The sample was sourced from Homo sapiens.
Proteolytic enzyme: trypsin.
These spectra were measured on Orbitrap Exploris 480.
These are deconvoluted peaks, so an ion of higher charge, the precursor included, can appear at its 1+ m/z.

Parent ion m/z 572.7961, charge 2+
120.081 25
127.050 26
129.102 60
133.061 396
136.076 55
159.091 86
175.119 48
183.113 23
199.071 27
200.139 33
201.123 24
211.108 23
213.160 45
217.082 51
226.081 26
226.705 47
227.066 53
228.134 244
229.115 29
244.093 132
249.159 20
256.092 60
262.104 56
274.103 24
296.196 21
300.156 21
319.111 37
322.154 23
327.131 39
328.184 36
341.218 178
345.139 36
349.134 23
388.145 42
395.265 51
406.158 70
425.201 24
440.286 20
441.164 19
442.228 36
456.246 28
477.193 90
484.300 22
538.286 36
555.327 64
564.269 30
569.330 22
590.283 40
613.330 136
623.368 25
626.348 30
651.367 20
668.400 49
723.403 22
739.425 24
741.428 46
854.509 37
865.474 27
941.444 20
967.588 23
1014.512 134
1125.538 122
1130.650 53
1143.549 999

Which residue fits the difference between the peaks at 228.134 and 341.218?
Observed 113.084, residue mass 113.084, matched to leucine or isoleucine (L/I).

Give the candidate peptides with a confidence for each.
LNLVDLAGSEN
ID confidence: 99%

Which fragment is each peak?
y(1) (133.061), b(2) (228.134), b(3) (341.218), y(2)-H2O (244.093), y(5) (477.193), y(4) (406.158), GSE-H2O internal (256.092), y(2) (262.104), b(6) (668.400), y(4)-H2O (388.145), y(6) (590.283), b(5)-NH3 (538.286), AGSE internal (345.139), LVD internal (328.184), NLVD internal (442.228), a(2) (200.139), b(9)-H2O (865.474), b(7) (739.425), GSE internal (274.103), y(3) (349.134), b(2)-NH3 (211.108), DLA internal (300.156), b(4) (440.286), b(6)-NH3 (651.367)

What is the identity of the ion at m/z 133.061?
The signal at m/z 133.061 corresponds to y(1), namely the last residue (N), charge 1+.